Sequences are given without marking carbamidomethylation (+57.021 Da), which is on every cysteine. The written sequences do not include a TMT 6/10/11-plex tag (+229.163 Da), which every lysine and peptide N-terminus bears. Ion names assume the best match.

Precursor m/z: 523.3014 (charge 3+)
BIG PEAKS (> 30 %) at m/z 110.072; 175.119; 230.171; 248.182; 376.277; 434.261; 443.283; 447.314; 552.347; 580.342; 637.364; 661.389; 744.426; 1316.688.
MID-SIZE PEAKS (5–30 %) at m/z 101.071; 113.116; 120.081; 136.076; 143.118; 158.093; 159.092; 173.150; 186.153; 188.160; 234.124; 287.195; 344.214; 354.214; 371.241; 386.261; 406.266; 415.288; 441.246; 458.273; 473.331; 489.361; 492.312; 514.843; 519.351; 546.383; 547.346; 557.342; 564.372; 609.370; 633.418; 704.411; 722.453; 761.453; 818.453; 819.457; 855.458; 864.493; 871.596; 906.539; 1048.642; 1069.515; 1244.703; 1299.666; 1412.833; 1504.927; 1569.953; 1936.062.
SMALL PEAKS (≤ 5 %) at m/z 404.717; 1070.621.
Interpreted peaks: 175.119 y1 +R | 371.241 y3 +PV | 458.273 y4 +S | 557.342 y5 +V | 704.411 y6 +F | 818.453 y7 +N | 344.214 b1 +N | 443.283 b2 +V | 580.342 b3 +H | 637.364 b4 +G | 864.493 b6 +IN | 158.093 y1-NH3 | 354.214 y3-NH3 | 441.246 y4-NH3 | 415.288 a2 | 552.347 a3 | 609.370 a4 | 110.072 immonium H | 120.081 immonium F | 230.171 tag ion
Call: NVHGINFVSPVR (0.99)
Modified residues: only the fixed ones | Theoretical neutral mass: 1566.8834 Da | Intensity explained: 43% | Cleavages seen: 10 of 11 | Protein: Dipeptidyl peptidase 1 (CTSC, P53634) | Protein positions: 239-250 | Observed mass: 1566.882 Da

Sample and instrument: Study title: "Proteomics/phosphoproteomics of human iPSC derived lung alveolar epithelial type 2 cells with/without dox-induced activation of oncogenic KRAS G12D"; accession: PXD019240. The biological material was derived from Homo sapiens. Recorded for this sample: strain: iPSC line with NKX2-1 GFP and SFTPC tdTomato reporters; material: iPSC-derived alveolar epithelial type 2 cells; genotype: doxycycline-inducible KRAS G12D in AAVS1; extract: whole proteome; tmt mix: doxycycline vs vehicle. Protease: trypsin. What were the spectra measured on? Q Exactive HF-X. The software merged each recognised isotope cluster into one peak at charge 1.